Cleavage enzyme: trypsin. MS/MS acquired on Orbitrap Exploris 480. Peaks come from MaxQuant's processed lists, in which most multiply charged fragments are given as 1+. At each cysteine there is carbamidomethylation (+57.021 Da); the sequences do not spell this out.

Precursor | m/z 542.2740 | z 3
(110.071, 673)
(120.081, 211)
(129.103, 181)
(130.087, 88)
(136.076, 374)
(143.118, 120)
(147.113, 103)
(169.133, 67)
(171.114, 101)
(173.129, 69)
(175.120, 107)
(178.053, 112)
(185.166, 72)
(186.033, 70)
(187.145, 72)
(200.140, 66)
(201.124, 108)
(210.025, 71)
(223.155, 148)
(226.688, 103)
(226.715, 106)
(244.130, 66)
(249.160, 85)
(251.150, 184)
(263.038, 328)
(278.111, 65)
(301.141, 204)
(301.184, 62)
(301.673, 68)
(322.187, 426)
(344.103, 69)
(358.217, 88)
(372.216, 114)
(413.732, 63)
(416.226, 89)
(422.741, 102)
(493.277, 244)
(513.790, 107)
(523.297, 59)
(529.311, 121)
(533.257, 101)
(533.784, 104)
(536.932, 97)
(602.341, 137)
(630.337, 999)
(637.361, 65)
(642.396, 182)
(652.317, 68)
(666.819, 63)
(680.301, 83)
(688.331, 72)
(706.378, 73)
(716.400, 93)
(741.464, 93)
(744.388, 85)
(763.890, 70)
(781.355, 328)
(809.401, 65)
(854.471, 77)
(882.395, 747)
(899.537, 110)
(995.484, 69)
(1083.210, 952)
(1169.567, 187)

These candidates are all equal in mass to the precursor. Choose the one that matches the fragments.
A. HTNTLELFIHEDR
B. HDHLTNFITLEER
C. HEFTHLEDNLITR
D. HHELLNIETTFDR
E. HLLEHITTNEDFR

E, HLLEHITTNEDFR. A count of matched b and y ions gives 3 for A, 2 for B, 2 for C, 4 for D and 13 for E.

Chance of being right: 99%
Explained peaks: [(175.120, "y1 +R"), (322.187, "y2 +F"), (680.301, "y5 +NED"), (781.355, "y6 +T"), (882.395, "y7 +T"), (995.484, "y8 +I"), (744.388, "y12²⁺"), (251.150, "b2 +HL"), (493.277, "b4 +LE"), (630.337, "b5 +H"), (372.216, "b6²⁺ +I"), (422.741, "b7²⁺ +T"), (652.317, "b11²⁺"), (413.732, "b7-H2O²⁺"), (223.155, "a2"), (602.341, "a5"), (110.071, "imm H"), (120.081, "imm F")]